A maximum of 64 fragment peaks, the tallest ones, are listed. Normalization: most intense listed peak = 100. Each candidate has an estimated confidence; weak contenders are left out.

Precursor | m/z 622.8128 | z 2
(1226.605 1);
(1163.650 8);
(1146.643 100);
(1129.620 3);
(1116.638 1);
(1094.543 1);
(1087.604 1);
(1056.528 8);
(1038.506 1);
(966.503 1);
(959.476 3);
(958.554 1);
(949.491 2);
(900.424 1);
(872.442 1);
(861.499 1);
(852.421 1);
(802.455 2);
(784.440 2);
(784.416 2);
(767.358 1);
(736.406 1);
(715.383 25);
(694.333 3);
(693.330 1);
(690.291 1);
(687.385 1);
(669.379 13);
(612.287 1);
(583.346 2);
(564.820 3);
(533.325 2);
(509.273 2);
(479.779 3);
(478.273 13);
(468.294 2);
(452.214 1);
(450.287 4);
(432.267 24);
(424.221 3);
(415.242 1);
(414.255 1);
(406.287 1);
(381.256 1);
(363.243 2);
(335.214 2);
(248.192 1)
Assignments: y3 at 335.21, b3 at 363.24, y4-18 at 414.26, y4-17 at 415.24, y4 at 432.27, b4 at 478.27, y7-98 at 669.38, b7-98 at 715.38, y7 at 767.36, b10-98 at 966.50
Top candidate: SLR[+6.0201]DPAS[+79.9663]PPGR[+6.0201] (99%)
PTMs: a heavy SILAC label on R3, phosphorylation on S7 and a heavy SILAC label on R11
Formula: C36[13C]12H82N17O19P
Precursor error: -0.2 ppm
Matched intensity: 32%
Cleavages seen: 4 of 10
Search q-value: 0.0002
Protein: DENN domain-containing protein 4B (DENND4B, O75064)
Location: 947-957
Protein's organism: Homo sapiens
Measured neutral mass: 1243.611 Da
Residues the ladder does not order: S1-R3, P5-S7, P9-R11

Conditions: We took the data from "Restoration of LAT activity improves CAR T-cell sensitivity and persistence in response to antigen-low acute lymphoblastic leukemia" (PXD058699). In terms of species, the sample is from Homo sapiens. The digest was prepared with trypsin. Which instrument? Q Exactive HF-X. Note that fragments of known charge are reported as if singly charged.